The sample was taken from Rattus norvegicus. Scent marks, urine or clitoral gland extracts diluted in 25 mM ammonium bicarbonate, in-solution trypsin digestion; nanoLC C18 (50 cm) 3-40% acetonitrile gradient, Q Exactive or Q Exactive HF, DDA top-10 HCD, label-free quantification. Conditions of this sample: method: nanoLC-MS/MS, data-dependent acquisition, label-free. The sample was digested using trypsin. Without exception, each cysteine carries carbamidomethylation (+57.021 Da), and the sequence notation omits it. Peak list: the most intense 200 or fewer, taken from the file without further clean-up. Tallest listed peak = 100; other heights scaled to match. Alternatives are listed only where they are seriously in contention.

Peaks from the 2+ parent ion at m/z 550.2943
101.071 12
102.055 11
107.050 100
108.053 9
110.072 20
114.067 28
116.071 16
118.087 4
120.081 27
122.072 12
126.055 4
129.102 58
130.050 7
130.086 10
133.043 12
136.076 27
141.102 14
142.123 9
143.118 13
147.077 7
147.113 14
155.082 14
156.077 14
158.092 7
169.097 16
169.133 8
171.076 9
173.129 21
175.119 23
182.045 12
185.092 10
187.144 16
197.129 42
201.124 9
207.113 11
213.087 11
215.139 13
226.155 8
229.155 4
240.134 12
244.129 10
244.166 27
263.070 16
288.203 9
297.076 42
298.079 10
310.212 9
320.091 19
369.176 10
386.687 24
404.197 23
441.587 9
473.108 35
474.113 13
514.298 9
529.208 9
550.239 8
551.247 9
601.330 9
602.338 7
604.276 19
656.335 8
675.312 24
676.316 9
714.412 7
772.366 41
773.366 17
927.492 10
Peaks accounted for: 147.11 (y1) | 244.17 (y2) | 404.20 (y3) | 604.28 (y5) | 675.31 (y6) | 772.37 (y7) | 386.69 (y7^2) | 215.14 (b2) | 129.10 (y1-18) | 130.09 (y1-17) | 226.16 (y2-18) | 197.13 (b2-18) | 310.21 (b3-18) | 187.14 (a2) | 240.13 (int PAA) | 369.18 (int PAAE) | 529.21 (int PAAEC) | 102.06 (immonium E) | 133.04 (immonium C(cam)) | 676.32 (y6 iso1) | 773.37 (y7 iso1)
Peptide: LTLPAAECPK (confident)
Mods: only the fixed ones
Molecular formula: C48H82N12O15S
Precursor mass error: -0.3 ppm
Neutral mass: 1098.574 Da
Termini: one end was not made by the enzyme